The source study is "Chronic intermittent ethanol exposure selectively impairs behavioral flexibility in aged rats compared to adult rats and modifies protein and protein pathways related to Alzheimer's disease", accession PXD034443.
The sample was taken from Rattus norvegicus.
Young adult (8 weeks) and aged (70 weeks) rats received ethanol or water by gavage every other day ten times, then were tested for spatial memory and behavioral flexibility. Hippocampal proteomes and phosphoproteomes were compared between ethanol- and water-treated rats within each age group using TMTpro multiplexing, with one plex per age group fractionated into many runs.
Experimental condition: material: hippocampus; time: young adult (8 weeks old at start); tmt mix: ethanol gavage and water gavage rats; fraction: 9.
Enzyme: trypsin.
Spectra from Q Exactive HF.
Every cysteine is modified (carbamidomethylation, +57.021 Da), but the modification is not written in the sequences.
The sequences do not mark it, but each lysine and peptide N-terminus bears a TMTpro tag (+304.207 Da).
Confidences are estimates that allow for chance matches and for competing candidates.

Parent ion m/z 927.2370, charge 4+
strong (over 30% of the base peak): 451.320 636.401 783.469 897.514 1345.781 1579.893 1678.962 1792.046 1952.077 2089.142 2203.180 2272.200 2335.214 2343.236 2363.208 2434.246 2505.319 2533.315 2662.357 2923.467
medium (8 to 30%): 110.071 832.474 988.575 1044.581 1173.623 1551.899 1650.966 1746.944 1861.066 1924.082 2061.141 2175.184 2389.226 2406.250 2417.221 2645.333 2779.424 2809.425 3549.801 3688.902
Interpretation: EVLADRPLFPHVLCHNCAVEFNFGQK - 0.99
Modified residues: only the fixed ones
Formula: C155[13C]14H259N41[15N]4O44S2
Explained intensity: 86%
Species: Rattus norvegicus
Precursor neutral mass: 3704.919 Da
Peak labels: 110.071 (imm H), 451.320 (y1), 636.401 (y3), 783.469 (y4), 832.474 (b5), 897.514 (y5), 988.575 (b6), 1044.581 (y6), 1173.623 (y7), 1345.781 (b9), 1551.899 (a11), 1579.893 (b11), 1650.966 (a12), 1678.962 (b12), 1792.046 (b13), 1924.082 (a14), 1952.077 (b14), 2061.141 (a15), 2089.142 (b15), 2175.184 (a16), 2203.180 (b16), 2335.214 (a17), 2363.208 (b17), 2406.250 (a18), 2417.221 (b18-17), 2434.246 (b18), 2505.319 (a19), 2533.315 (b19), 2645.333 (b20-17), 2662.357 (b20), 2809.425 (b21), 2923.467 (b22)